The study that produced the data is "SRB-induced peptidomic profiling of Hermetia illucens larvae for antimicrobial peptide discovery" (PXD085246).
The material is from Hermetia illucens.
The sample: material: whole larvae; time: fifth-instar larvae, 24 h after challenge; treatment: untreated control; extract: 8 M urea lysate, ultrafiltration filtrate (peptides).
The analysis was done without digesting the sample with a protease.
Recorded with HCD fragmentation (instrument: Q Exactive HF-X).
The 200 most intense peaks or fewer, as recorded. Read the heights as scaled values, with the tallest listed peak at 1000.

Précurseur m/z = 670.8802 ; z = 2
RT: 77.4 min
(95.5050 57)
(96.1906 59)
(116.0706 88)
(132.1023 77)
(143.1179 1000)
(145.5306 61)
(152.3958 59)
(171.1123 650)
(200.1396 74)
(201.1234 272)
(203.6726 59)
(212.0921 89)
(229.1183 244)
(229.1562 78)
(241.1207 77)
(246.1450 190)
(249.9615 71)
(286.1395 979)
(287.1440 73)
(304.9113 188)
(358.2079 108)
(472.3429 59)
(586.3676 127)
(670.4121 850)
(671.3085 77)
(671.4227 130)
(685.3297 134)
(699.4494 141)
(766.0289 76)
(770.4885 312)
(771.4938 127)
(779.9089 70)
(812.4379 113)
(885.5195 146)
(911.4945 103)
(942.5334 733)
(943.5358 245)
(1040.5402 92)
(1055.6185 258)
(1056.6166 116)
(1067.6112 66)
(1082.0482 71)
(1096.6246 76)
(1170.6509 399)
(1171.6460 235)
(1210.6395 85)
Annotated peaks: {"132.1023": "y1 +L", "246.1450": "y2 +N", "586.3676": "y5 +RAL", "699.4494": "y6 +L", "770.4885": "y7 +A", "885.5195": "y8 +D", "942.5334": "y9 +G", "1055.6185": "y10 +L", "1170.6509": "y11 +D", "171.1123": "b2 +AV", "286.1395": "b3 +D", "911.4945": "b9", "229.1183": "y2-NH3", "143.1179": "a2", "287.1440": "b3 iso1", "771.4938": "y7 iso1", "943.5358": "y9 iso1", "1056.6166": "y10 iso1", "1171.6460": "y11 iso1"}
Putative peptide: AVDLGDALRALNL
Conf.: high, 99%
Elemental formula: C58H101N17O19; Monoisotopic mass: 1339.7460 Da; Explained intensity: 66%; Cleavages seen: 10 of 12; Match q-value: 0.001